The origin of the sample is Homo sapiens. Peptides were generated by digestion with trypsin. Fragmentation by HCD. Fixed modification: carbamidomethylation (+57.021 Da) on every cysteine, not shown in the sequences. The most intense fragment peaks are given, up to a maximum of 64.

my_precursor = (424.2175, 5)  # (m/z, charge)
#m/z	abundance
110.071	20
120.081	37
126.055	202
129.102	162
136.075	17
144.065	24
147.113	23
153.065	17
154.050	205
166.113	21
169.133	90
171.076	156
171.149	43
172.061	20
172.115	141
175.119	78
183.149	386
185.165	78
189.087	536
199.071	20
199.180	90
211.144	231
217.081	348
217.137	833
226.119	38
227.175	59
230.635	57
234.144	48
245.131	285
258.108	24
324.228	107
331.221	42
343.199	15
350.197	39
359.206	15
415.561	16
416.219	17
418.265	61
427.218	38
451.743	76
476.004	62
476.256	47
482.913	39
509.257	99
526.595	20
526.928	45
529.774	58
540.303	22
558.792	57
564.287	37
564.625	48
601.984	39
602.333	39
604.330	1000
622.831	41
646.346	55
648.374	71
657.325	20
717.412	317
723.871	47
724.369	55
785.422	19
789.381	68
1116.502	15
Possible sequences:
1. SEPLLMSDKVDANKEERR - almost certain
Mods: none; Molecular formula: C87H149N27O32S; Share of listed intensity explained: 29%; Protein: Protocadherin gamma-A5 (PCDHGA5, Q9Y5G8); Position in protein: 788-805; Species: Homo sapiens
Identified fragments:
ion	m/z
y1	175.12
y2	331.22
y2^2	166.11
y3^2	230.64
y5^2	359.21
y6^2	416.22
y7^2	451.74
y8^2	509.26
y9^2	558.79
y10^2	622.83
y10^3	415.56
y12^2	723.87
y12^3	482.91
y13^2	789.38
y13^3	526.60
y14^3	564.29
y15^3	601.98
b2	217.08
b4	427.22
b5	540.30
y5-H2O^2	350.20
b2-H2O	199.07
a2	189.09
int(PLL)	324.23
int(DKV)	343.20
int(PLLMSD)	657.33
y14^3 M+1	564.63
y12^2 M+1	724.37